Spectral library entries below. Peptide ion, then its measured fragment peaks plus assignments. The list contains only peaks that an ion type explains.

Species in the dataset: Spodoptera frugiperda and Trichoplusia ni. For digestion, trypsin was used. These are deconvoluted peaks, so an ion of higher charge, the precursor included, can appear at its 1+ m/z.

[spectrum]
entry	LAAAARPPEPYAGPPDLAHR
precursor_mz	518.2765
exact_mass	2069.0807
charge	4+
m/z       intensity ion
110.07    4157      imm(H)
136.08    9060      imm(Y)
157.13    8169      a2
158.09    866       y1-NH3
175.12    6482      y1
185.13    6790      b2
214.12    945       internal AAA
226.12    1240      internal AGP
256.16    1513      b3
312.18    1171      y2
324.15    825       internal PPE
370.22    987       internal AAAR
383.22    1417      y3
496.30    4143      y4
540.27    1742      y10-NH3^2+
611.33    1599      y5
708.38    10000     y6
731.42    1111      b8-NH3
805.43    9751      y7
862.45    3639      y8
933.49    3310      y9
1096.56   752       y10
1814.94   832       y17
ID confidence: 99%

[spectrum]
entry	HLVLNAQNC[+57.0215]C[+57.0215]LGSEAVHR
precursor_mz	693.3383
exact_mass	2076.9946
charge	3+
m/z       intensity ion
110.07    5366      imm(H)
133.04    2559      imm(C(cam))
158.09    442       y1-NH3
175.12    3552      y1
185.17    638       internal LV-CO
186.09    304       internal NA
200.10    578       internal AQ
213.16    472       internal LV
223.16    2820      a2
228.13    397       internal LN
243.11    454       internal QN
251.15    5005      b2
258.14    403       internal LGS
275.08    797       internal NC[+57.0215]
295.15    681       y2-NH3
312.18    2375      y2
314.15    387       internal NAQ
321.07    372       internal C[+57.0215]C[+57.0215]
327.20    320       internal VLN
332.21    1488      b3-H2O
350.22    2749      b3
398.24    249       internal VLNA
411.25    978       y3
435.11    223       internal NC[+57.0215]C[+57.0215]
435.31    191       a4
463.30    2023      b4
482.28    2219      y4
577.35    3765      b5
593.31    199       y5-H2O
611.33    1262      y5
620.39    428       a6
631.36    378       b6-NH3
648.38    4153      b6
698.36    1913      y6
737.37    532       y7-H2O
738.36    560       y7-NH3
748.45    199       a7
755.38    10000     y7
759.42    571       b7-NH3
776.44    2686      b7
851.44    192       y8-NH3
868.46    4138      y8
873.46    1132      b8-NH3
890.49    2366      b8
1011.47   418       y9-NH3
1028.49   2861      y9
1033.49   244       b9-NH3
1050.52   1370      b9
1171.51   330       y10-NH3
1188.53   1565      y10
1193.52   284       b10-NH3
1210.54   380       b10
1285.54   226       y11-NH3
1302.57   1423      y11
1412.61   256       y12-H2O
ID confidence: 99%

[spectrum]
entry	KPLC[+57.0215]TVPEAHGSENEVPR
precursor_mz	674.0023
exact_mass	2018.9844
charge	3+
m/z       intensity ion
110.07    6108      imm(H)
133.04    453       imm(C(cam))
158.09    214       y1-NH3
173.13    495       internal TV-CO
175.12    1160      y1
181.11    335       internal AH-CO
183.11    270       internal TV-H2O
183.15    1930      internal PL-CO
195.09    406       internal HG
197.13    274       internal VP
199.11    280       internal PE-CO
201.12    997       internal TV
209.10    686       internal AH
209.13    396       b2-NH3
211.14    942       internal PL
226.15    932       b2
227.10    634       internal PE
244.07    561       internal C[+57.0215]T-H2O
255.14    818       y2-NH3
262.09    534       internal C[+57.0215]T
272.17    1461      y2
298.14    699       internal PEA
321.23    938       b3-H2O
339.24    436       b3
343.15    516       internal C[+57.0215]TV-H2O
357.16    442       internal LC[+57.0215]T-H2O
361.15    280       internal C[+57.0215]TV
371.18    1097      internal PLC[+57.0215]
371.24    1102      y3
375.17    342       internal LC[+57.0215]T
435.20    262       internal PEAH
472.22    789       internal PLC[+57.0215]T
499.27    528       b4
600.32    229       b5
614.33    979       y5
699.39    1315      b6
743.37    566       y6
830.40    1765      y7
869.41    238       y8-H2O
870.41    247       y8-H2O isotope
887.42    7168      y8
925.48    624       b8
978.51    212       b9-H2O
979.50    220       b9-NH3
996.52    1658      b9
1006.47   522       y9-H2O
1024.48   4573      y9
1095.52   2026      y10
1133.58   329       b10
1190.61   307       b11
1224.56   370       y11
1303.60   583       y12-H2O
1321.61   10000     y12
1420.68   571       y13
1521.73   442       y14
1649.77   417       b15
1681.76   1335      y15
1794.85   684       y16
1891.90   1254      y17
2019.99   2571      precursor
ID confidence: 99%

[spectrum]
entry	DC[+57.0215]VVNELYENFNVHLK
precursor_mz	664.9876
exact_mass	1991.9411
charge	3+
m/z       intensity ion
110.07    2470      imm(H)
120.08    4815      imm(F)
129.10    1864      y1-H2O
130.09    1464      y1-NH3
133.04    860       imm(C(cam))
136.08    8545      imm(Y)
147.11    2306      y1
248.07    2710      a2
260.20    1691      y2
276.06    10000     b2
313.19    690       internal VVN
339.17    687       internal NEL-H2O
343.16    3388      internal VNE
350.22    522       internal VHL
351.18    779       internal NVH
357.18    3191      internal NEL
375.13    2862      b3
397.26    5019      y3
442.23    859       internal VVNE
456.24    601       internal VNEL
464.26    572       internal NVHL
474.20    718       b4
496.32    1278      y4
610.36    1668      y5
717.29    1986      b6
871.48    3341      y7
982.50    625       y8-H2O
983.50    798       y8-NH3
1000.52   3991      y8
1146.57   741       y9-NH3
1163.58   5642      y9
1276.68   923       y10
ID confidence: 99%

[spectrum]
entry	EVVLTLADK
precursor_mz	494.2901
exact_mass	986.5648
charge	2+
m/z       intensity ion
129.10    4153      y1-H2O
130.09    3010      y1-NH3
147.11    4734      y1
201.12    10000     a2
211.11    1482      b2-H2O
229.12    2812      b2
244.13    555       y2-H2O
262.14    4128      y2
296.20    949       internal VLT-H2O
310.18    1067      b3-H2O
314.21    1193      internal VLT
333.18    4819      y3
399.26    360       internal LTLA
401.20    938       internal TLAD
446.26    3049      y4
530.28    334       y5-NH3
547.31    6724      y5
642.39    652       y6-H2O
660.39    4690      y6
759.46    2805      y7
ID confidence: 99%

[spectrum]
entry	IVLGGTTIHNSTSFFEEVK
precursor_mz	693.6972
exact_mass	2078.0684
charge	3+
m/z       intensity ion
110.07    2015      imm(H)
120.08    2323      imm(F)
129.10    1620      y1-H2O
130.09    1144      y1-NH3
143.12    326       internal LG-CO
147.11    1990      y1
159.08    209       internal GT
171.11    438       internal LG
185.16    10000     a2
187.14    281       internal TI-CO
197.13    273       internal TI-H2O
213.16    4170      b2
215.14    308       internal TI
216.10    221       internal GGT
223.16    209       internal IH-CO
228.13    361       internal LGG
228.17    212       y2-H2O
235.11    168       internal SF
246.18    1349      y2
251.15    489       internal IH
252.11    339       internal HN
259.09    331       internal EE
277.12    434       internal FE
317.14    207       internal GGTT
329.18    169       internal LGGT
357.21    690       y3-H2O
375.22    441       y3
406.16    391       internal FEE
486.26    203       y4-H2O
504.27    410       y4
651.33    430       y5
798.40    279       y6
885.43    510       y7
983.49    247       y18^2+
986.49    305       y8
1073.51   982       y9
1187.56   1564      y10
1324.62   3198      y11
1437.70   173       y12
1538.74   163       y13
1622.76   223       y14-NH3
1696.82   213       y15
1753.84   1235      y16
1866.92   1458      y17
ID confidence: 99%